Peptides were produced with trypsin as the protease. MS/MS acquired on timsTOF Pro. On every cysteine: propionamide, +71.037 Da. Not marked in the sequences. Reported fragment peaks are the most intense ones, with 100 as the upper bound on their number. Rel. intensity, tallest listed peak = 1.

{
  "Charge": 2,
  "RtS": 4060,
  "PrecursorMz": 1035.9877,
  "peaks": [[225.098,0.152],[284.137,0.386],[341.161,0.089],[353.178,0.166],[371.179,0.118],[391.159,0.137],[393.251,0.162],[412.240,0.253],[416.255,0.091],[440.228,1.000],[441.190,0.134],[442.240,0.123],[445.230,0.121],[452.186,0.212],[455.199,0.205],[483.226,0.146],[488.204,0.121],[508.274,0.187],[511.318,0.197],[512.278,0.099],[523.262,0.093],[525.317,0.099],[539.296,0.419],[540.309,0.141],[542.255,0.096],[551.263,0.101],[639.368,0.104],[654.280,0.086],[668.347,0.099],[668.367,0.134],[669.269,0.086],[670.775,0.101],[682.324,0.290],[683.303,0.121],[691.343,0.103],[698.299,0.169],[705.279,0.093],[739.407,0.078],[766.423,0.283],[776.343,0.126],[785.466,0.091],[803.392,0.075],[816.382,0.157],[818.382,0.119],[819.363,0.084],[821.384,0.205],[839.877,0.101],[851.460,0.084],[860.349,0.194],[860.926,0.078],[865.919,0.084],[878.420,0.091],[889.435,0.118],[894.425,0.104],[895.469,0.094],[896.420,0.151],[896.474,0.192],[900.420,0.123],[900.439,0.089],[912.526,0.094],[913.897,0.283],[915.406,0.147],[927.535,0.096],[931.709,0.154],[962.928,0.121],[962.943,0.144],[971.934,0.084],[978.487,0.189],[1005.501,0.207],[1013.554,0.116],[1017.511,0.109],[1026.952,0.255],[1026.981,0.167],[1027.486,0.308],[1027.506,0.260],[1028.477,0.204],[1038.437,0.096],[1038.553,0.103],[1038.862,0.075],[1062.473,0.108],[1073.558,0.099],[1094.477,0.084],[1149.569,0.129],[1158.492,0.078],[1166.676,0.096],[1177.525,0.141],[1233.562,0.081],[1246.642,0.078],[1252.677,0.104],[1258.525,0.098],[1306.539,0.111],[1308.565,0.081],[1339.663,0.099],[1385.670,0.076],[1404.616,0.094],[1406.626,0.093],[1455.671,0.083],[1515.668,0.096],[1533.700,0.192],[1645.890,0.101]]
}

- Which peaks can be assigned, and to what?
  {"b2": 284.137, "b3": 341.161, "y3": 393.251, "b4": 440.228, "y4": 508.274, "b5": 539.296, "y5": 682.324, "b7": 766.423, "y13^2+": 816.382, "b14^2+": 839.877, "y14^2+": 865.919, "y15^2+": 894.425, "b8": 895.469, "y7-18": 915.406, "b16^2+": 962.943, "p-18^2+": 1026.981, "p-17^2+": 1027.486, "y8": 1062.473, "y9-18": 1158.492, "y11": 1404.616, "y12-17": 1515.668}

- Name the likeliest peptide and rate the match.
  PWGVVQVENENHCDFVK
Probability correct: 0.99

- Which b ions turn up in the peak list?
  b2, b3, b4, b5, b7, b8, b14 and b16.

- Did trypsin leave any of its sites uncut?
  No missed cleavages.

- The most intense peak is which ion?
  m/z 440.228, ion b4, the first 4 residues (PWGV), charge 1+.